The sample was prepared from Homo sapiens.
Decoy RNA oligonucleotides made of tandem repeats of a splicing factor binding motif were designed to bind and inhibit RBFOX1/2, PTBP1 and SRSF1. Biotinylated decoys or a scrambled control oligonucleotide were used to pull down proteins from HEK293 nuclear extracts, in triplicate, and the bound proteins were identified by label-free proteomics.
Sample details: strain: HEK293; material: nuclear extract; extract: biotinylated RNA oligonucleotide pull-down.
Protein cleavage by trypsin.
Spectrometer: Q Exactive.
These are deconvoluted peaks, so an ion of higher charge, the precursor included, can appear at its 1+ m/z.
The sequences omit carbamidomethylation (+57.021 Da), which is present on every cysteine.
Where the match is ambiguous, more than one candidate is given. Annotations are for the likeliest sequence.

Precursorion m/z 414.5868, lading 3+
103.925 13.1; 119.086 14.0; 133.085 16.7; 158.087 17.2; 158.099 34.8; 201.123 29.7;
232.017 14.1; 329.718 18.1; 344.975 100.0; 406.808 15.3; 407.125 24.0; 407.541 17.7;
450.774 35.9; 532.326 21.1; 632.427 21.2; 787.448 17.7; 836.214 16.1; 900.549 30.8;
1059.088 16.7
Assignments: 329.72 y5^2 | 900.55 y7 +LE | 450.77 y7^2 | 201.12 a2
Candidate: LDILELLEKR
How sure: 60%